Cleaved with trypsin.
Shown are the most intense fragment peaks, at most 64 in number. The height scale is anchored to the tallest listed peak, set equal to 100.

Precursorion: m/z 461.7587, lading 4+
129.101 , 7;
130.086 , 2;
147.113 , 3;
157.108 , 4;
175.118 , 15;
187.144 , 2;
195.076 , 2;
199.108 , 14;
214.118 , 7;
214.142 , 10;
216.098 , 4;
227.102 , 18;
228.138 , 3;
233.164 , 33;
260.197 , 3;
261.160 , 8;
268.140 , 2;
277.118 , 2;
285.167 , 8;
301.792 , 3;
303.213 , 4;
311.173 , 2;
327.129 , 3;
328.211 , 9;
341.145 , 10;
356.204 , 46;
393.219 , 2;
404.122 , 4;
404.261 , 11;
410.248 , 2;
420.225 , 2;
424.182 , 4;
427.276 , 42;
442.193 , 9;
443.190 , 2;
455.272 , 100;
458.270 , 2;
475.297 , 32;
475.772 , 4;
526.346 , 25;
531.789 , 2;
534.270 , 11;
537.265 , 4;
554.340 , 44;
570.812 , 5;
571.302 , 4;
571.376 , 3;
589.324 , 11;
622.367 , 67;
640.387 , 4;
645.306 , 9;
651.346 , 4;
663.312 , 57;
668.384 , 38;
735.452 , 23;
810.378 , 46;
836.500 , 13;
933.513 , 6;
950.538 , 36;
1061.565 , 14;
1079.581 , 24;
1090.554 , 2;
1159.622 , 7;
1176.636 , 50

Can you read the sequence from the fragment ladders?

Charge 4+ and m/z 461.7587 put the neutral mass of the precursor at 1843.006 Da.

We read the y series from the C-terminus, starting from water plus a proton (19.018):
y1 175.118: +156.100 = R
y2 303.213: +128.095 = K
y3 404.261: +101.048 = T
y4 475.297: +71.036 = A
y5 622.367: +147.070 = F
y6 735.452: +113.085 = L/I
y7 836.500: +101.048 = T
y8 950.538: +114.038 = N
y9 1079.581: +129.043 = E
y10 1176.636: +97.055 = P
Step from the final y ion to the whole peptide (MH+): 667.38 = an unassigned stretch

b series, read from the N-terminus, beginning at a proton (1.007):
b2 285.167: +284.160 = tentatively Q + R, order unknown
b3 356.204: +71.037 = A
b4 455.272: +99.068 = V
b5 554.340: +99.068 = V
b6 668.384: +114.044 = N

So far the sequence reads (284.160 Da)AVVNPENTLFATKR, with masses in place of the unread parts. Each L may be isoleucine.

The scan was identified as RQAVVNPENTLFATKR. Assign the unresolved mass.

RQ weighs 284.160, for the gap of 284.160.
The whole peptide comes to 1843.006 Da, against 1843.006 measured.

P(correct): 99%
Peak assignments: 455.272 (b4) | 622.367 (y5) | 1176.636 (y10) | 356.204 (b3) | 554.340 (b5) | 427.276 (a4) | 668.384 (b6) | 950.538 (y8) | 475.297 (y4) | 526.346 (a5) | 1079.581 (y9) | 735.452 (y6) | 227.102 (internal-PE) | 175.118 (y1) | 1061.565 (y9-H2O) | 199.108 (internal-PE-CO) | 836.500 (y7) | 404.261 (y3) | 341.145 (internal-NPE) | 328.211 (a3) | 442.193 (internal-PENT) | 285.167 (b2) | 214.118 (internal-VN) | 1159.622 (y10-NH3) | 933.513 (y8-NH3) | 475.772 (y8²⁺) | 157.108 (y1-H2O) | 303.213 (y2) | 216.098 (internal-NT) | 640.387 (a6) | 228.138 (b4²⁺) | 268.140 (b2-NH3) | 531.789 (y9-NH3²⁺) | 458.270 (y4-NH3) | 311.173 (internal-VNP)
Apparently also in the isolation window: LFENC[Carbamidomethyl]LK/2 at m/z 462.24, with 147.113 (y1) | 260.197 (y2) | 261.160 (b2) | 420.225 (y3) | 534.270 (y4) | 663.312 (y5) | 810.378 (y6)